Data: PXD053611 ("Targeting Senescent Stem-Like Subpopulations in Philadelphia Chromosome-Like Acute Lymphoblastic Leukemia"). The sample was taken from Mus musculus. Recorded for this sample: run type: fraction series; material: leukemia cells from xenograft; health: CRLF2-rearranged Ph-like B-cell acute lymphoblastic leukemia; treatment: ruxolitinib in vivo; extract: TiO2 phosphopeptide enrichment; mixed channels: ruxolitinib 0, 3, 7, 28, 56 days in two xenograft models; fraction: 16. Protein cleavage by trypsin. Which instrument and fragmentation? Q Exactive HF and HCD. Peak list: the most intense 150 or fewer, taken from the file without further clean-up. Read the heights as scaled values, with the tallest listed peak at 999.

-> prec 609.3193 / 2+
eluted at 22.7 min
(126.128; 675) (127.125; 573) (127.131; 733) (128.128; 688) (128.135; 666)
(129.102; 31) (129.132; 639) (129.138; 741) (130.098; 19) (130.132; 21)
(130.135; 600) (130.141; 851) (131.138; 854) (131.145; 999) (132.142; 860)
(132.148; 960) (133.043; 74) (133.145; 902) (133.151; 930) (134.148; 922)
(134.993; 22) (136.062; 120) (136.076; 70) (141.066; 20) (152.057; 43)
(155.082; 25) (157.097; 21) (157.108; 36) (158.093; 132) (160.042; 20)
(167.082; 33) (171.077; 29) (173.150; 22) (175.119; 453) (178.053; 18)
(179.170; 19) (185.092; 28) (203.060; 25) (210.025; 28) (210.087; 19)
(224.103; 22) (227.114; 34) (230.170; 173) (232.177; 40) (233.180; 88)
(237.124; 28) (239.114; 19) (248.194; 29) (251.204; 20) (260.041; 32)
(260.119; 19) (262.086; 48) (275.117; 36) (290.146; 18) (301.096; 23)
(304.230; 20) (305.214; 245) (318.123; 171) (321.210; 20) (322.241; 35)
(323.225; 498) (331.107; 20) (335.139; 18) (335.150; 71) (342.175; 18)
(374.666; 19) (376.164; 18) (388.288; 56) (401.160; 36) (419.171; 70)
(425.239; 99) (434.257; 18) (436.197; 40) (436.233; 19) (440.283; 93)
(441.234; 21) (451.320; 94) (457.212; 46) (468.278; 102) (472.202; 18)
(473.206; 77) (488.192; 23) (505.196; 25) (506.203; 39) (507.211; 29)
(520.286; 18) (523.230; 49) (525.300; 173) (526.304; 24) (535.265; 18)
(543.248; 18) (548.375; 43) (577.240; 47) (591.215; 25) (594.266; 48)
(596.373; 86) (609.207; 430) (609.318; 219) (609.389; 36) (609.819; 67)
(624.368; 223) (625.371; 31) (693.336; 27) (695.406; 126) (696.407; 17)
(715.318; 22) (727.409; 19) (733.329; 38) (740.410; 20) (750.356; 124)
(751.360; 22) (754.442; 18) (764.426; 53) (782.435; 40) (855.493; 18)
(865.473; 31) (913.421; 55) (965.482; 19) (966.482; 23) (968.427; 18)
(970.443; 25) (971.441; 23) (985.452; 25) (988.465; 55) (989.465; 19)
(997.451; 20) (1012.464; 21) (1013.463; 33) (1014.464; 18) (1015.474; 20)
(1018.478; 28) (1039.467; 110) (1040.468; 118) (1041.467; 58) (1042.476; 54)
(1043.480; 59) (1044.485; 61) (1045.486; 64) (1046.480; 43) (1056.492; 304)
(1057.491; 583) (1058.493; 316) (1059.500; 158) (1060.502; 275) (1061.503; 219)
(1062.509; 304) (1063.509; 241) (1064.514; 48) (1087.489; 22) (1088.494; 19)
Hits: {"(tmtpro)-YGVASTC(cam)R": "99%"}
Modified residues: a TMTpro tag on the N-terminus and carbamidomethylation on C7
Elemental formula: C45[13C]7H85N13[15N]2O16S
Theoretical neutral mass: 1216.6195 Da
Precursor error: +3.7 ppm
Bonds covered: 7 of 7
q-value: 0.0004
Protein: Major centromere autoantigen B (Cenpb, P27790)
Observed mass: 1216.624 Da
Residues the ladder does not order: none
Matched peaks: 126.128 -> reporter; 127.125 -> reporter; 127.131 -> reporter; 128.128 -> reporter; 128.135 -> reporter; 129.132 -> reporter; 129.138 -> reporter; 130.132 -> reporter; 130.135 -> reporter; 130.141 -> reporter; 131.138 -> reporter; 131.145 -> reporter; 132.142 -> reporter; 132.148 -> reporter; 133.043 -> imm. C(cam); 133.145 -> reporter; 133.151 -> reporter; 134.148 -> reporter; 136.076 -> imm. Y; 157.108 -> y1-H2O; 158.093 -> y1-NH3; 175.119 -> y1; 305.214 -> intact tag; 318.123 -> y2-NH3; 335.150 -> y2; 419.171 -> y3-NH3; 436.197 -> y3; 440.283 -> a1; 468.278 -> b1; 506.203 -> y4-NH3; 523.230 -> y4; 525.300 -> b2; 526.304 -> b2 isotope; 577.240 -> y5-NH3; 594.266 -> y5; 596.373 -> a3; 609.318 -> parent(2+); 609.819 -> parent(2+) isotope; 624.368 -> b3; 625.371 -> b3 isotope; 693.336 -> y6; 695.406 -> b4; 696.407 -> b4 isotope; 733.329 -> y7-NH3; 750.356 -> y7; 751.360 -> y7 isotope; 754.442 -> a5; 764.426 -> b5-H2O; 782.435 -> b5; 865.473 -> b6-H2O